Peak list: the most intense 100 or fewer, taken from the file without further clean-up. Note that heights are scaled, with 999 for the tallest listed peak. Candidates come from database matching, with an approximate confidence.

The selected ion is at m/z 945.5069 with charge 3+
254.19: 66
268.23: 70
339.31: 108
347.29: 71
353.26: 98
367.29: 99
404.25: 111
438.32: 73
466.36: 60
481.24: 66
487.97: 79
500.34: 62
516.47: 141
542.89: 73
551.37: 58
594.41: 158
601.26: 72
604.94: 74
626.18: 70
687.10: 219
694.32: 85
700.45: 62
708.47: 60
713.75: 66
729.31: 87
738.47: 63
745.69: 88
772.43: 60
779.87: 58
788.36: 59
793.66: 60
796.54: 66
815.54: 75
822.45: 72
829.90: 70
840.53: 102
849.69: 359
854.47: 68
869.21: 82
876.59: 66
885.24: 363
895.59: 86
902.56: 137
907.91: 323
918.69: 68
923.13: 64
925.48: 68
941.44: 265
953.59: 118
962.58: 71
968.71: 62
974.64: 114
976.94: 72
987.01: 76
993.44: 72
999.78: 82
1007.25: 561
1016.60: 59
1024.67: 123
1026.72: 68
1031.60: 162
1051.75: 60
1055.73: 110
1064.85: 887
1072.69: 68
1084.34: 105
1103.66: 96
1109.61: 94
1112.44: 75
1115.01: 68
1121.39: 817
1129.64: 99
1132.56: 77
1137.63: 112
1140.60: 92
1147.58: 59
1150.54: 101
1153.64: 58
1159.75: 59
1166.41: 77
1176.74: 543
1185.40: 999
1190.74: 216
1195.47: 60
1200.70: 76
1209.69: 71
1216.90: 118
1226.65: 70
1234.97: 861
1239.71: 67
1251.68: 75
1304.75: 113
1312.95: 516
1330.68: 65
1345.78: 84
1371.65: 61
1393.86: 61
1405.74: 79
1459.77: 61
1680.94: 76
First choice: LPGVVQLDMLAPLDLLDERGLGD(+57.02)ATR, 45%; LPGVVQLDMLAPLDLLDE(+57.02)RGLGDATR, 20%
Peak assignments (best match):
347.29,y3
902.56,y8
1031.60,y9
516.47,y9++
687.10,y12++
849.69,y15++
885.24,y16++
941.44,y17++
1007.25,y18++
1064.85,y19++
1121.39,y20++
1185.40,y21++
1234.97,y22++
1312.95,y24++
907.91,y25+++
268.23,b3
367.29,b4
466.36,b5
594.41,b6
822.45,b8
953.59,b9
1137.63,b11
1680.94,y15-NH3
840.53,y15-H2O++
1055.73,y19-H2O++
339.31,a4
1109.61,a11
1129.64,y10-NH3 or b21++

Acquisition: The study cultivates the Antarctic nanohaloarchaeon Candidatus Nanohaloarchaeum antarcticus and shows it depends on the haloarchaeal host Halorubrum lacusprofundi. Proteomics of an enrichment co-culture rich in the nanohaloarchaeon assessed its metabolic pathways and the very large SPEARE protein. Protein from one culture was separated by gel electrophoresis into molecular-weight slices, and each slice was analysed. Sample details: run type: fraction series; organism: Candidatus Nanohaloarchaeum antarcticus with Halorubrum lacusprofundi (enrichment co-culture); material: cells (whole cell protein extract); extract: SDS-PAGE gel slice, in-gel trypsin digest; fraction: gel slice 52-95 kDa. Proteolysis was carried out with trypsin. Acquisition instrument: Orbitrap Fusion Lumos. Fragment tolerance: 0.5 m/z.